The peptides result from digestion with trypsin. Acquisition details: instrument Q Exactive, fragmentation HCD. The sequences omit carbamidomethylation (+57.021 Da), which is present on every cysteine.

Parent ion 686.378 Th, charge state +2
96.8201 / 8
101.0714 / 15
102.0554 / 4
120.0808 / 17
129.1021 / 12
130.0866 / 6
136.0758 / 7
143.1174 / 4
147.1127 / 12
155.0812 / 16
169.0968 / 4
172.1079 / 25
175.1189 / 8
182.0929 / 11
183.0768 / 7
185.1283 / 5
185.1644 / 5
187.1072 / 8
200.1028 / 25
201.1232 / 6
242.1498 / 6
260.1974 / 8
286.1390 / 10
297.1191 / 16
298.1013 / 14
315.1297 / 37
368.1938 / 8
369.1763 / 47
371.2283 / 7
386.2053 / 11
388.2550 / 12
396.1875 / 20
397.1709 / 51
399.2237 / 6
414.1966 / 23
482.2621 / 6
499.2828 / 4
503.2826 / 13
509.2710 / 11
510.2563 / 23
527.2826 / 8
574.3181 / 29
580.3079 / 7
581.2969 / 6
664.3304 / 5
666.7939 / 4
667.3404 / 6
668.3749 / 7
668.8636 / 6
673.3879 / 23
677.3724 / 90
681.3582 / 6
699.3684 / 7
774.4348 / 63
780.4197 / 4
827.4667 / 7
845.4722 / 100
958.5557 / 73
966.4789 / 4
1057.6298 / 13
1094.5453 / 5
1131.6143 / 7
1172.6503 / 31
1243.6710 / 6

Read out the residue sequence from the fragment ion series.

Precursor record: m/z 686.378 | charge 2+ | neutral mass 1370.741 Da.

y ions: C-terminus first, starting mass water plus a proton (19.018):
y1 147.1127: +128.0949 = K
y2 260.1974: +113.0847 = L/I
y3 388.2550: +128.0576 = Q
y4 503.2826: +115.0276 = D
y5 574.3181: +71.0355 = A
y6 673.3879: +99.0698 = V
y7 774.4348: +101.0469 = T
y8 845.4722: +71.0374 = A
y9 958.5557: +113.0835 = L/I
y10 1057.6298: +99.0741 = V
y11 1172.6503: +115.0205 = D
End of the y ladder to MH+: 199.10 = a gap, perhaps A + Q

b series, N-terminal end first, starting from the mass of a proton (1.007):
b2 200.1028: +199.0955 = a gap, perhaps A + Q
b3 315.1297: +115.0269 = D
b4 414.1966: +99.0669 = V
b5 527.2826: +113.0860 = L/I
b7 699.3684: +172.0858 = a gap, perhaps A + T

That gives (199.0955 Da)DVLATVADQLK; these steps do not settle the rest. Each L may be isoleucine.

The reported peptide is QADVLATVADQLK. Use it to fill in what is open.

The gap of 199.0955 is QA, calculated 199.096.
The peptide's calculated mass is 1370.741 Da.

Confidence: 99%
Annotation: 845.4722 y8, 677.3724 prec-H2O++, 958.5557 y9, 774.4348 y7, 397.1709 b4-NH3, 315.1297 b3, 1172.6503 y11, 574.3181 y5, 200.1028 b2, 172.1079 a2, 673.3879 y6, 510.2563 b5-NH3, 414.1966 b4, 396.1875 b4-H2O, 297.1191 b3-H2O, 101.0714 a1, 298.1013 b3-NH3, 503.2826 y4, 1057.6298 y10, 147.1127 y1, 388.2550 y3, 129.1021 y1-H2O, 509.2710 b5-H2O, 182.0929 b2-H2O, 386.2053 a4, 286.1390 internal ADV, 527.2826 b5, 260.1974 y2, 580.3079 b6-H2O, 183.0768 b2-NH3, 371.2283 y3-NH3, 827.4667 y8-H2O, 699.3684 b7, 399.2237 internal ADVL, 130.0866 y1-NH3, 581.2969 b6-NH3, 242.1498 internal QL, 201.1232 internal TV, 681.3582 b7-H2O, 1094.5453 b11-H2O, 185.1283 internal LA, 780.4197 b8-H2O